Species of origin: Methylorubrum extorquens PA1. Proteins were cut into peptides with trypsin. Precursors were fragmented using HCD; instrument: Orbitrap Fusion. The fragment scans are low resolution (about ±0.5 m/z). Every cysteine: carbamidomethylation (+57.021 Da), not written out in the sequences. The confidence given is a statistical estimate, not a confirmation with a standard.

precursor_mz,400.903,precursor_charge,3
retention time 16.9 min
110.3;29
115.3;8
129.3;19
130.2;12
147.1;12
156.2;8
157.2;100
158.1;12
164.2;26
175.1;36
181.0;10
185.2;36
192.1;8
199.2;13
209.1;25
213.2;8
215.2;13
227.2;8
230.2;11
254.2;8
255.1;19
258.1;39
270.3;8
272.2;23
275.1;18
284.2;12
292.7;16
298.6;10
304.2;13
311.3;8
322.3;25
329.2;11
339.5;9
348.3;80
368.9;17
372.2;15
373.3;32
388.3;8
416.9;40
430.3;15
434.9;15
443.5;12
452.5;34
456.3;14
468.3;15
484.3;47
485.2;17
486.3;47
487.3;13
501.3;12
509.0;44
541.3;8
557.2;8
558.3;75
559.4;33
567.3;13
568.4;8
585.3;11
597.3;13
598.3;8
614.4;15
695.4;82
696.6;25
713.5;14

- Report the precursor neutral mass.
  The calculation (m/z − 1.00728) × 3 returns 1199.687 Da.

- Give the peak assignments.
  175.1 = y1; 430.3 = y4; 501.3 = y5; 558.3 = y6; 695.4 = y7; 348.3 = y7 2+; 416.9 = y8 2+; 452.5 = y9 2+; 509.0 = y10 2+; 185.2 = b2; 322.3 = b6 2+; 258.1 = b8 3+; 157.2 = a2; 270.3 = a3; 559.4 = y6 isotope; 696.6 = y7 isotope

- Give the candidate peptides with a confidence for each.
  ALLAHHGAALAR
Confidence: confident, 99%

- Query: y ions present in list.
  y1, y4, y5, y6, y7, y8, y9 and y10.

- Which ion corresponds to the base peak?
  The peak at m/z 157.2 is assigned to a2, which represents the first 2 residues (AL), charge 1+, minus CO.